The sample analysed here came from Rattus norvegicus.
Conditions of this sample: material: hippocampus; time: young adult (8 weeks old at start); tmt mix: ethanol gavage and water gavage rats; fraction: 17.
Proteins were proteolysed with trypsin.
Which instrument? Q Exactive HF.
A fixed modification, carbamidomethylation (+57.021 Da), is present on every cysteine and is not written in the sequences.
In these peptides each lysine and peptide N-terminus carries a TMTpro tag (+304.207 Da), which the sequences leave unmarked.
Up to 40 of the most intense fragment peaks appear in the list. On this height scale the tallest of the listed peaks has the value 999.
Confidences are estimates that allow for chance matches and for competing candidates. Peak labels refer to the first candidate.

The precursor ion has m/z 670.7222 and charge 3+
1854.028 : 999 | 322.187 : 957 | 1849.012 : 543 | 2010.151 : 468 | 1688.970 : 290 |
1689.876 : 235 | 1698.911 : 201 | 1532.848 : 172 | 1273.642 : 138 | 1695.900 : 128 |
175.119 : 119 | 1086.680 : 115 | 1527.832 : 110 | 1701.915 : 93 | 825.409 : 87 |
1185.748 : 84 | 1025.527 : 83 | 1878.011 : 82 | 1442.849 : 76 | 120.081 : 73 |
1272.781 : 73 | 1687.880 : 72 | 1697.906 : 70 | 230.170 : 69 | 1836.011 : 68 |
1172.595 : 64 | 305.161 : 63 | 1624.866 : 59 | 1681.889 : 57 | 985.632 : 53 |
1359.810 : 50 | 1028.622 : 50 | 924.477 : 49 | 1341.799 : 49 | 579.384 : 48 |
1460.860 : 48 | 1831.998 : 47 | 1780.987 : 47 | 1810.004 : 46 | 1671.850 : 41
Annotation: 120.081 (immonium F); 175.119 (y1); 305.161 (y2-NH3); 322.187 (y2); 825.409 (y7); 924.477 (y8); 985.632 (b3); 1025.527 (y9); 1086.680 (b4); 1172.595 (y10); 1185.748 (b5); 1272.781 (b6); 1273.642 (y11); 1341.799 (b7-H2O); 1359.810 (b7); 1442.849 (b8-H2O); 1460.860 (b8); 1688.970 (b10); 2010.151 (precursor)
Putative IDs: {"KTFTVSSTLDFR": "confident, 99%"}
Chemical formula: C79[13C]14H150N18[15N]4O26 | Precursor mass error: +0.2 ppm | Backbone bonds with an ion: 10 of 11 | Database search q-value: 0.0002 | Protein's organism: Rattus norvegicus | Neutral mass: 2009.145 Da